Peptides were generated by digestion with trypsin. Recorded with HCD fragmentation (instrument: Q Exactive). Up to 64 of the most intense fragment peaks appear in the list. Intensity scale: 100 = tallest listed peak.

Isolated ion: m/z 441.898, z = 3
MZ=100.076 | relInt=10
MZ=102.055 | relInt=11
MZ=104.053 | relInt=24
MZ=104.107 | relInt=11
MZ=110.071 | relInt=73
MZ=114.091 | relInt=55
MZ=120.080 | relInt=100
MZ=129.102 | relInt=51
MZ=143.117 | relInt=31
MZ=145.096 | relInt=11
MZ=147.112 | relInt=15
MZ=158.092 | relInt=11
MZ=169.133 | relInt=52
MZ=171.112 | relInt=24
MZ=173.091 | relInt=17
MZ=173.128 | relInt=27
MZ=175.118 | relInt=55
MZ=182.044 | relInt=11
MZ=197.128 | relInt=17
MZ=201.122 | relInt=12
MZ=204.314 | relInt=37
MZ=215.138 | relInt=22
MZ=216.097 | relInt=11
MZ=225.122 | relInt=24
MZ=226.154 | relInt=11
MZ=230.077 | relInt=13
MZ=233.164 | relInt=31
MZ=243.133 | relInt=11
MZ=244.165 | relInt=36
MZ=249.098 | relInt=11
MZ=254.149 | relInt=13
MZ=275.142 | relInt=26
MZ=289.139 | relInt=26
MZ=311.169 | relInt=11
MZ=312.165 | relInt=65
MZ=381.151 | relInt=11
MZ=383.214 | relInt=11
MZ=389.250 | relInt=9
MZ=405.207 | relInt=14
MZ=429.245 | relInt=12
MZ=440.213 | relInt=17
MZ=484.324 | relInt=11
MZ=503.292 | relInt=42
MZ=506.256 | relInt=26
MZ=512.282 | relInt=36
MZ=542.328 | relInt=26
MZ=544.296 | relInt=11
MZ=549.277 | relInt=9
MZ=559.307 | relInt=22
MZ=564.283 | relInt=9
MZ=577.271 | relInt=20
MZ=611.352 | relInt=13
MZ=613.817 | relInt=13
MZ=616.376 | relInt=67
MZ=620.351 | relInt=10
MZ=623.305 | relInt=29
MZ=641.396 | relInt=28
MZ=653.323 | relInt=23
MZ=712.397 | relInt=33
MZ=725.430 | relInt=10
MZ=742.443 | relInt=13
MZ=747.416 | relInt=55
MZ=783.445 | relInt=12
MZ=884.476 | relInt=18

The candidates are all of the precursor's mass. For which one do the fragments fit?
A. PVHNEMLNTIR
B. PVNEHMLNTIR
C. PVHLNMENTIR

PVNEHMLNTIR, labeled B.

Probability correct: 99%
Fragment matches: 110.071 immonium H, 616.376 y5, 175.118 y1, 747.416 y6, 169.133 a2, 503.292 y4, 289.139 b5++, 104.053 immonium M, 577.271 b5, 884.476 y7, 197.128 b2, 440.213 b4, 613.817 y10++, 158.092 y1-NH3, 311.169 b3, 381.151 int NEH, 102.055 immonium E, 564.283 y9++, 549.277 a5, 389.250 y3